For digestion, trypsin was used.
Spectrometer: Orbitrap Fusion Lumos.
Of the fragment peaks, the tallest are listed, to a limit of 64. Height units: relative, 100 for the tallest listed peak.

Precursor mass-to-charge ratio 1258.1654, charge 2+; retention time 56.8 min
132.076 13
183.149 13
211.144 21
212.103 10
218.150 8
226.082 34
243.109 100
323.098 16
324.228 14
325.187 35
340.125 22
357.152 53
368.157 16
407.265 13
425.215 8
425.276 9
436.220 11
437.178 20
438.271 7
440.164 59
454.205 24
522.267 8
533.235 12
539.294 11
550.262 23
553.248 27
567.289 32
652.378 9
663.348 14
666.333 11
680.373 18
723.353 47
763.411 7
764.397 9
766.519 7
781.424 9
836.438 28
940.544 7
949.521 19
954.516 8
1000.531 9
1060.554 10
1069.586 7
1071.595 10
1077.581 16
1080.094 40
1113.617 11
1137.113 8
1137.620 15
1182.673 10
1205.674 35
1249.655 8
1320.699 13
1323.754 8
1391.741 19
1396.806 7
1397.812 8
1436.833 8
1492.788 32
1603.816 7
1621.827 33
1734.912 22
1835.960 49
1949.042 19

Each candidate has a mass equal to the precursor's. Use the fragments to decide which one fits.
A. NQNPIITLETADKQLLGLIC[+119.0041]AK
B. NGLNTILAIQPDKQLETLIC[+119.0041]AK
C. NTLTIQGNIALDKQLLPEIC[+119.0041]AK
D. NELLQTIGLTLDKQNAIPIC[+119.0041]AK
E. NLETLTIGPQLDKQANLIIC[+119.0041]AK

The answer is A, NQNPIITLETADKQLLGLIC[+119.0041]AK. Ion types: b and y; matched: 24 for A, 4 for B, 3 for C, 4 for D and 5 for E.

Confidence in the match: 0.90
Identified fragments:
183.149	internal PI-CO
211.144	internal PI
212.103	internal NP
218.150	y2
226.082	b2-NH3
243.109	b2
324.228	internal PII
325.187	internal NPI
340.125	b3-NH3
357.152	b3
425.276	internal PIIT
437.178	b4-NH3
438.271	internal NPII
440.164	y3
454.205	b4
539.294	a5
550.262	b5-NH3
553.248	y4
567.289	b5
652.378	a6
663.348	b6-NH3
666.333	y5
680.373	b6
723.353	y6
763.411	b7-H2O
764.397	b7-NH3
781.424	b7
836.438	y7
949.521	y8
1060.554	y9-NH3
1077.581	y9
1080.094	y19(2+)
1137.113	y20(2+)
1137.620	y20(2+) M+1
1205.674	y10
1249.655	prec-NH3(2+)
1320.699	y11
1391.741	y12
1492.788	y13
1603.816	y14-H2O
1621.827	y14
1734.912	y15
1835.960	y16
1949.042	y17